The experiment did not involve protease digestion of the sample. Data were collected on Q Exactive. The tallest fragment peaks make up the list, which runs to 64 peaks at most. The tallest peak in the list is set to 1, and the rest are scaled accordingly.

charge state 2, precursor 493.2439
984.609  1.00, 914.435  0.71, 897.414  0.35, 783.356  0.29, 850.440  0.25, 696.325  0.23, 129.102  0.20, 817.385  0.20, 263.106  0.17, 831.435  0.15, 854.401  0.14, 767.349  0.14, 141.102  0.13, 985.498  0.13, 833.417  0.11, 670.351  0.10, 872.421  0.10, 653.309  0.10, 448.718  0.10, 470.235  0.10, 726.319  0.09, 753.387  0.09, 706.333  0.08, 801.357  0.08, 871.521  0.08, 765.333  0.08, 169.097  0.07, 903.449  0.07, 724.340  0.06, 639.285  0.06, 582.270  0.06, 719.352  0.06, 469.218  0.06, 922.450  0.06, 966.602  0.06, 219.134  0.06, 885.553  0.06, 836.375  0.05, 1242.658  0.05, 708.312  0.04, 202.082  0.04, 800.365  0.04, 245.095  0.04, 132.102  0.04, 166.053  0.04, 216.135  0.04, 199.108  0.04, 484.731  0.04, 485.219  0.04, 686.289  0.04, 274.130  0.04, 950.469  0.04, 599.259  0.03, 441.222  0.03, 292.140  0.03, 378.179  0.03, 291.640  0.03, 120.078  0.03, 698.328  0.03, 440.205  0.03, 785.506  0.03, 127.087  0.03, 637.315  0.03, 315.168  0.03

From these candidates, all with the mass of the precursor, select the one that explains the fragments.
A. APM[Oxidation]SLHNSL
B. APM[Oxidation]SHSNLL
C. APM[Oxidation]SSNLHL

Candidate A, APM[Oxidation]SLHNSL. The counts of b and y ions that match are 9 for A, 5 for B and 5 for C.

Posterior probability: 99%
Interpreted peaks: {"132.10": "y1", "141.10": "a2", "169.10": "b2", "219.13": "y2", "315.17": "y3-H2O", "448.72": "y8-H2O^2+", "470.24": "y4", "484.73": "precursor-NH3^2+", "485.22": "int. M[Oxidation]SLH", "582.27": "int. PM[Oxidation]SLH", "653.31": "b6", "670.35": "y6", "753.39": "y7-CH4SO", "767.35": "b7", "800.37": "y7-NH3", "817.39": "y7", "836.38": "b8-H2O", "850.44": "y8-CH4SO", "897.41": "y8-NH3", "914.44": "y8"}
Apparently also in the isolation window: GPHEAFSKL (2+, m/z 493.26): b3 292.14, b6 639.29, b7 726.32, y7 831.44